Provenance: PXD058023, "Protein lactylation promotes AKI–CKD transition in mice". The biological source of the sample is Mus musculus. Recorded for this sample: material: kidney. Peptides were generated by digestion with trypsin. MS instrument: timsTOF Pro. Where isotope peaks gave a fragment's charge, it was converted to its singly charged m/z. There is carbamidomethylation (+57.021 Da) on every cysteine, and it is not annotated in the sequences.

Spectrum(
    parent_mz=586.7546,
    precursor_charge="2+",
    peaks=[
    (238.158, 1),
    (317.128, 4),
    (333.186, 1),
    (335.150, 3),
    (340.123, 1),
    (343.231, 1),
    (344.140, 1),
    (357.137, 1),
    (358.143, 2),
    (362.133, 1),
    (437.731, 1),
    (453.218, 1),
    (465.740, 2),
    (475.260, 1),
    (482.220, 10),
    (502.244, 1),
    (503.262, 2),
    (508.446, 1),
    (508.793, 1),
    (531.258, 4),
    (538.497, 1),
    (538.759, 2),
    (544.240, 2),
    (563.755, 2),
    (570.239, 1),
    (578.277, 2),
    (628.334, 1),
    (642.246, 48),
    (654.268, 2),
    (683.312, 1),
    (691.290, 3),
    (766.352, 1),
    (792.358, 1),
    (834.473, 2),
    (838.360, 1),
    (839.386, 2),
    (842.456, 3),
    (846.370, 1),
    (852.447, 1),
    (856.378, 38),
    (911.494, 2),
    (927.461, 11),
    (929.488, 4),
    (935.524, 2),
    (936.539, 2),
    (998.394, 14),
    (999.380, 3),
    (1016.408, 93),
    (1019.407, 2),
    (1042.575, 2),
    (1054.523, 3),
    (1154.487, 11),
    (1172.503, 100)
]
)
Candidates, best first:
1. GVCK(hib)CFCR (highly likely)
Mods: hydroxyisobutyrylation on K4
Molecular formula: C47H77N15O14S3
Precursor mass error: +0.8 ppm
Backbone bonds with an ion: 6 of 7
From protein: Calcium-regulated heat stable protein 1 (Carhsp1, Q9CR86)
Protein positions: 66-73
Species: Mus musculus
Order taken from the database: G1-V2
Peak identities: b3 at 317.128, y2 at 335.150, y3 at 482.220, a4 at 503.262, b4 at 531.258, y4 at 642.246, b5 at 691.290, b6 at 838.360, y5 at 856.378, b7 at 998.394, y6-NH3 at 999.380, y6 at 1016.408, parent at 1172.503